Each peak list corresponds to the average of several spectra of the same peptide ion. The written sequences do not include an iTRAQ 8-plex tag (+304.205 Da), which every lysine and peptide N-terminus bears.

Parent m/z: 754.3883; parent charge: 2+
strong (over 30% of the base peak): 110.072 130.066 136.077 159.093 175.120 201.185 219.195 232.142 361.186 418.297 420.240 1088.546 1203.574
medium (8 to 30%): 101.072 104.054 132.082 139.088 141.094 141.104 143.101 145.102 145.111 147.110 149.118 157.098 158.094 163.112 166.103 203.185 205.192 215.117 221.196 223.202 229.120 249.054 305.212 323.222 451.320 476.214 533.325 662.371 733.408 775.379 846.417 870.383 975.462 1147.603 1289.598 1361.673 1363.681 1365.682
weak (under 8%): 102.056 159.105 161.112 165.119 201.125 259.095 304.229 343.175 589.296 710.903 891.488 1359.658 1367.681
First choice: DIEAWLDEGR (prob. 0.99)
Chemical formula: C59[13C]7H102N17[15N]O22; Calculated monoisotopic mass: 1506.7621 Da; Matched intensity: 46%; Bonds covered: 9 of 9; Source protein: dCTP deaminase (dcd, P28248); Order not shown by the fragments: none
Peak identities:
- 420.240: b1
- 361.186: y3
- 159.093: W immonium
- 175.120: y1
- 232.142: y2
- 1088.546: y9
- 733.408: b4
- 846.417: y7
- 158.094: y1-NH3
- 662.371: b3
- 305.212: intact tag
- 975.462: y8
- 533.325: b2
- 1147.603: b7
- 215.117: y2-NH3
- 775.379: y6
- 476.214: y4
- 229.120: int. LD
- 589.296: y5
- 102.056: E immonium
- 201.125: int. LD-CO
- 343.175: y3-H2O

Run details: The sample analysed here came from Escherichia coli. Spectra were acquired by HCD fragmentation.